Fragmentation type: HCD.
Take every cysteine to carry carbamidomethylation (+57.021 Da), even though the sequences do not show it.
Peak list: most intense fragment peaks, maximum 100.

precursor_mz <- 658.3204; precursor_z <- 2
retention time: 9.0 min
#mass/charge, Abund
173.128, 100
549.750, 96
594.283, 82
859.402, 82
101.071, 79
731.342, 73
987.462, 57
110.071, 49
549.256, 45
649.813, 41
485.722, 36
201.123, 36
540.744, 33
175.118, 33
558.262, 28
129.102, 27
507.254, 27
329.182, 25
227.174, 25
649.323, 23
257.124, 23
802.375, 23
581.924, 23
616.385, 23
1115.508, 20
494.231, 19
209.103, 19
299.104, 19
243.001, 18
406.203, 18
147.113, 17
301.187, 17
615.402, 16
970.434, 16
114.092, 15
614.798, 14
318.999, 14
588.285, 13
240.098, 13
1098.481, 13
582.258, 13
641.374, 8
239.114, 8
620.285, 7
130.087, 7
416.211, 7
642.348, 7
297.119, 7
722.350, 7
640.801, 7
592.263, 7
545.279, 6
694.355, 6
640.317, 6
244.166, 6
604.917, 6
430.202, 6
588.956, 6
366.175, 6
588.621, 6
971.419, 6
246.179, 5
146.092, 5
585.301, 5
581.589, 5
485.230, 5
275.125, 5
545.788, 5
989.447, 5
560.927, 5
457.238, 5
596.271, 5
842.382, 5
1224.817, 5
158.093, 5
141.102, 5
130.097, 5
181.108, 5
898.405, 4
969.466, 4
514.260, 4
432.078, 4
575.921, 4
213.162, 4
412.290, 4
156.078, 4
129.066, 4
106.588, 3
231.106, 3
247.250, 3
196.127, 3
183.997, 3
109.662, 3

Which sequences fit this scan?
SLQQGAHSTGSSR
Confidence: 99%

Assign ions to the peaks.
175.12 (y1+); 406.20 (y4+); 507.25 (y5+); 594.28 (y6+); 731.34 (y7+); 366.18 (y7++); 802.38 (y8+); 859.40 (y9+); 430.20 (y9++); 987.46 (y10+); 494.23 (y10++); 1115.51 (y11+); 558.26 (y11++); 614.80 (y12++); 201.12 (b2+); 329.18 (b3+); 457.24 (b4+); 514.26 (b5+); 585.30 (b6+); 722.35 (b7+); 158.09 (y1-NH3+); 842.38 (y9-NH3+); 969.47 (y10-H2O+); 970.43 (y10-NH3+); 485.23 (y10-H2O++); 485.72 (y10-NH3++); 1098.48 (y11-NH3+); 549.26 (y11-H2O++); 549.75 (y11-NH3++); 173.13 (a2+); 301.19 (a3+); 649.32 (precursor-H2O++); 649.81 (precursor-NH3++); 129.07 (int. GA); 181.11 (int. AH-CO); 209.10 (int. AH); 257.12 (int. QQ); 101.07 (imm. Q); 110.07 (imm. H)